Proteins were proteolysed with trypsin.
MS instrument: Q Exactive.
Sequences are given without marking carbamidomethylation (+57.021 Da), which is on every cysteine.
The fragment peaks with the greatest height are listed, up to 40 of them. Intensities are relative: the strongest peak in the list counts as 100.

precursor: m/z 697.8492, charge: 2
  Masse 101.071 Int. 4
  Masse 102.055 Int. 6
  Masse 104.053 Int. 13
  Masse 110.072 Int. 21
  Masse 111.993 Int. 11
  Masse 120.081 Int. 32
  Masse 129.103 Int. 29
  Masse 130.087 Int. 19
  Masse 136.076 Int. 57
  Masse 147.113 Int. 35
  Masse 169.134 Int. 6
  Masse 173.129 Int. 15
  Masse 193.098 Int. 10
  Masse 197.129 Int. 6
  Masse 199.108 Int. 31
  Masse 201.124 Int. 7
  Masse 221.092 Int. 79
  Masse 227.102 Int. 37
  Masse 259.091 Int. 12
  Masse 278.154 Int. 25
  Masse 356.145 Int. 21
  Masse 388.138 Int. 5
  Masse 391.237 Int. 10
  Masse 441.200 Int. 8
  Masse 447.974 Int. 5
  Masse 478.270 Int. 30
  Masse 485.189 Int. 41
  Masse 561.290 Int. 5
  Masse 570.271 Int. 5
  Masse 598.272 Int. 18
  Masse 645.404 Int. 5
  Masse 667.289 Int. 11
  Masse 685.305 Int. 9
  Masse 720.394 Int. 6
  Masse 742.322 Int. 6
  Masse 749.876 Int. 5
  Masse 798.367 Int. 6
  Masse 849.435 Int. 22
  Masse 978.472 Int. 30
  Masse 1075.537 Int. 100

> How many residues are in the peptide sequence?
Residue count: 12.

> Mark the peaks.
y1 +K: 147.113
y2 +M: 278.154
y3 +L: 391.237
y4 +S: 478.270
y6 +EI: 720.394
y7 +E: 849.435
y8 +E: 978.472
y9 +P: 1075.537
b2 +YG: 221.092
y1-H2O: 129.103
y1-NH3: 130.087
a2: 193.098
int(VP-CO): 169.134
int(IS-CO): 173.129
int(VP): 197.129
int(PE-CO): 199.108
int(IS): 201.124
int(PE): 227.102
int(EE): 259.091
int(PEE): 356.145
int(EEE): 388.138
int(PEEE): 485.189
int(PEEEI): 598.272
int(PEEEIS): 685.305
imm(E): 102.055
imm(M): 104.053
imm(Y): 136.076

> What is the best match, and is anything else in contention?
YGVPEEEISLMK
Match probability: 0.99

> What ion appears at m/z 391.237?
It is y3 at m/z 391.237: the last 3 residues (LMK), charge 1+.

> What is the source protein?
Transcription termination factor Rho (rho, S6A8L5, Treponema pedis), residues 127 to 138.

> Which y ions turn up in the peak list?
y1, y2, y3, y4, y6, y7, y8 and y9.